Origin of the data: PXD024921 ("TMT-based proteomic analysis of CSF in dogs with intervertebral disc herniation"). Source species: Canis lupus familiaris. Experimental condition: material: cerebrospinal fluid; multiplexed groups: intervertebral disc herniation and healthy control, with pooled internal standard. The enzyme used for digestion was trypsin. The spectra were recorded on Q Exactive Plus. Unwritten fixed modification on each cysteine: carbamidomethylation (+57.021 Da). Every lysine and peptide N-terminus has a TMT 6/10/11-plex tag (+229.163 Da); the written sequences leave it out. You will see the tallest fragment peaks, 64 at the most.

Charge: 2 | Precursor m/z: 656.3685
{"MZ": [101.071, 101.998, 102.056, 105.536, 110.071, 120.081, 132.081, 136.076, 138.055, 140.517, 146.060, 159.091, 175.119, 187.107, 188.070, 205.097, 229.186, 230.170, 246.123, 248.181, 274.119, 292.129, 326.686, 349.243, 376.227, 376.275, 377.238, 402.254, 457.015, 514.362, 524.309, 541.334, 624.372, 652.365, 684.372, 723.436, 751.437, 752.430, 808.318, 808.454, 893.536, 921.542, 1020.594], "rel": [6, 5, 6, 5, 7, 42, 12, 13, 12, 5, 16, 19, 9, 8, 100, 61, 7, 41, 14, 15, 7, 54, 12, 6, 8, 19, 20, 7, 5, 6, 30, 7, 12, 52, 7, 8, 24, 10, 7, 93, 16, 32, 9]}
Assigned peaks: y1 +W (205.10), y2 +S (292.13), b1 +F (377.24), b2 +F (524.31), b3 +Q (652.37), b4 +V (751.44), b5 +G (808.45), b6 +L (921.54), b7 +V (1020.59), y2-H2O (274.12), a1 (349.24), a3 (624.37), a4 (723.44), internal VS (187.11), imm(Q) (101.07), imm(F) (120.08), imm(W) (159.09), cleaved tag (230.17)
Top candidate: FFQVGLVSW
ID confidence: confident
Other possibilities: -
Modifications: only the fixed ones; Chemical formula: C63[13C]4H95N12[15N]O14; Monoisotopic mass: 1310.7226 Da; Mass error: -0.1 ppm; Matched intensity: 61%; Cleavages seen: 8 of 8; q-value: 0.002; From protein: Complement C2 (C2, A0A8I3NQQ5); Taxon: Canis lupus; Measured neutral mass: 1310.722 Da; Cleavage: one end was not made by the enzyme